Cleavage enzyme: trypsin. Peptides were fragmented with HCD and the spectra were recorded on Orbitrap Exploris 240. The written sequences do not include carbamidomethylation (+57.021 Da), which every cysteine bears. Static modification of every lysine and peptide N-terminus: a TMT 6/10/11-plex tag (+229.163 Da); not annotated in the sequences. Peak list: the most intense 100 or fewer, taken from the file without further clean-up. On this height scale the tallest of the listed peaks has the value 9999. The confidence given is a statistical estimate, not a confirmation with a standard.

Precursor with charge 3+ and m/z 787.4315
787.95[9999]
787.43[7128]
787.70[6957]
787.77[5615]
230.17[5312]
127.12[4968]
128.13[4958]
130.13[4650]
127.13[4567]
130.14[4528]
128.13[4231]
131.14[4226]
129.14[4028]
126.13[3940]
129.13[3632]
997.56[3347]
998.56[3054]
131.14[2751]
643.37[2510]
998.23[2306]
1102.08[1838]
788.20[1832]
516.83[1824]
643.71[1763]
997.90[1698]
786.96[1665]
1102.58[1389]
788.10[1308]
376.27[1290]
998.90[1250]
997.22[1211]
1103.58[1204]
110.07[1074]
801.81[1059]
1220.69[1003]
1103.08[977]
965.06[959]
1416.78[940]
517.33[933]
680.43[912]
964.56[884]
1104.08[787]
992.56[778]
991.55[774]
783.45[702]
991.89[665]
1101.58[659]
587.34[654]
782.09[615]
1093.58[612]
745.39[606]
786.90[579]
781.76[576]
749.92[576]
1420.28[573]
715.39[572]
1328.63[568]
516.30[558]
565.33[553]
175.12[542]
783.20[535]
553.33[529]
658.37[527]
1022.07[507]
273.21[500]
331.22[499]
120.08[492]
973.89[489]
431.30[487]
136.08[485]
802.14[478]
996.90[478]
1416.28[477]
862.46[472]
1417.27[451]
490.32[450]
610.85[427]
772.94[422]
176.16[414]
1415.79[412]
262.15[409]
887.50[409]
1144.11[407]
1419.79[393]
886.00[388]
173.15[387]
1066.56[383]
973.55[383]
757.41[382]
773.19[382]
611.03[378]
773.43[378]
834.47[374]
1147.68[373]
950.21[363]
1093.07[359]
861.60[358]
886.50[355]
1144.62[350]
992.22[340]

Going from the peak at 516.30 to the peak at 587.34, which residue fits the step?
The distance between the peaks is 71.04, which fits the residue mass of alanine (A), 71.04.

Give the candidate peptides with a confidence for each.
- TGQAAGFSYTDANKNK	near certain, 99%

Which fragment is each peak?
120.08 Imm-F; 126.13 tag reporter; 127.12 tag reporter; 127.13 tag reporter; 128.13 tag reporter; 128.13 tag reporter; 129.13 tag reporter; 129.14 tag reporter; 130.13 tag reporter; 130.14 tag reporter; 131.14 tag reporter; 131.14 tag reporter; 136.08 Imm-Y; 230.17 intact tag; 331.22 b_1+; 376.27 y_1+; 490.32 y_2+; 516.30 b_3+; 516.83 y_5++; 517.33 y_5++ iso1; 587.34 b_4+; 658.37 b_5+; 715.39 b_6+; 749.92 y_9++; 781.76 precursor-NH3+++; 782.09 precursor-NH3+++ iso1; 787.43 precursor+++; 787.77 precursor+++ iso1; 788.10 precursor+++ iso2; 834.47 a_7+; 862.46 b_7+; 1147.68 y_6+; 1328.63 b_11+